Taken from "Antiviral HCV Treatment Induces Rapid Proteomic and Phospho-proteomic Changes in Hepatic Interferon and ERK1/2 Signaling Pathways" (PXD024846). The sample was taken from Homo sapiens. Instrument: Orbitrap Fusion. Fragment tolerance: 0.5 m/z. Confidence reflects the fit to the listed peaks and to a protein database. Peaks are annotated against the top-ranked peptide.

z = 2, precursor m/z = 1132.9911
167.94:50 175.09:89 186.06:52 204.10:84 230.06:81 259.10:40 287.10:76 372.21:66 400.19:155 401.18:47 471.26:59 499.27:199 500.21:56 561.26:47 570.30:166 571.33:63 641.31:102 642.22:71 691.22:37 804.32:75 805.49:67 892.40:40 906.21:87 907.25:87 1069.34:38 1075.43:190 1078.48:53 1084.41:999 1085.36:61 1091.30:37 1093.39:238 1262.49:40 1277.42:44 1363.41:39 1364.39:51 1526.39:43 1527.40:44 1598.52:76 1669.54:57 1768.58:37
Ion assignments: 175.09 y1; 561.26 y4; 906.21 y7; 400.19 b2; 499.27 b3; 570.30 b4; 641.31 b5; 804.32 b6; 1091.30 y9-NH3; 1277.42 y11-NH3; 1363.41 y12-H3PO4; 1526.39 y13-H3PO4; 259.10 a1; 372.21 a2; 471.26 a3; 1084.41 p-H3PO4++; 401.18 b2 M+1; 500.21 b3 M+1; 571.33 b4 M+1; 1527.40 y13-H3PO4 M+1
What it could be: {"(+229.16)-GLVAAYS(+79.97)GESDSEEEQER": "80%", "(+229.16)-GLVAAYSGES(+79.97)DSEEEQER": "15%"}
The fragments leave the site open.
Taxon: Homo sapiens | Neutral mass: 2263.968 Da